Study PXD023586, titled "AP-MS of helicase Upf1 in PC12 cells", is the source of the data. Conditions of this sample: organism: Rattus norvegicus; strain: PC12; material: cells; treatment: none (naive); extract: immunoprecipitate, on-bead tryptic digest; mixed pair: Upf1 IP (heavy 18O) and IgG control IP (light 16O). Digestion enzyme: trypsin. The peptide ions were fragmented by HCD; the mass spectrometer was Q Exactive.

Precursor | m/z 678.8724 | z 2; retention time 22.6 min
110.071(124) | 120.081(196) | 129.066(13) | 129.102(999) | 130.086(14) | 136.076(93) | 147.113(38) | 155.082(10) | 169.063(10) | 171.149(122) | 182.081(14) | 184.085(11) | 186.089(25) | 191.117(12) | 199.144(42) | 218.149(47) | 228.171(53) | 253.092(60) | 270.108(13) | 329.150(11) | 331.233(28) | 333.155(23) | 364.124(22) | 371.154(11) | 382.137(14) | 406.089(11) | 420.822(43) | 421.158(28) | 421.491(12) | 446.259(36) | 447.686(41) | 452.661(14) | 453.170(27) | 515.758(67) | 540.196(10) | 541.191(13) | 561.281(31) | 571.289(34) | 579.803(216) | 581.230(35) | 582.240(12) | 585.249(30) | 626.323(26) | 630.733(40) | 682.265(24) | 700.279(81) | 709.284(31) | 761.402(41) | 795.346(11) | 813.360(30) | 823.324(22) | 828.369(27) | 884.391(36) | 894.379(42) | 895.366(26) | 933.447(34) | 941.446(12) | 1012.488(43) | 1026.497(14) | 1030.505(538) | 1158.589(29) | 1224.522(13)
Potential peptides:
1. VVKPGDTVN(deam)DIAK	almost certain
Chemical formula: C59H101N15O21
Calculated monoisotopic mass: 1355.7296 Da
Precursor error: +0.4 ppm
Explained intensity: 64%
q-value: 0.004
Order not fixed by the main ion series: G5-D6, T7-V8
Marked peaks: 129.102 y1-H2O, 130.086 y1-NH3, 147.113 y1, 171.149 a2, 199.144 b2, 218.149 y2, 270.108 internal PGD, 331.233 y3, 371.154 internal PGDT, 446.259 y4, 515.758 y10++, 561.281 y5, 571.289 y11-NH3++, 579.803 y11++, 585.249 internal PGDTVN(deam), 761.402 y7, 933.447 y9, 1012.488 y10-H2O, 1026.497 b10, 1030.505 y10, 1158.589 y11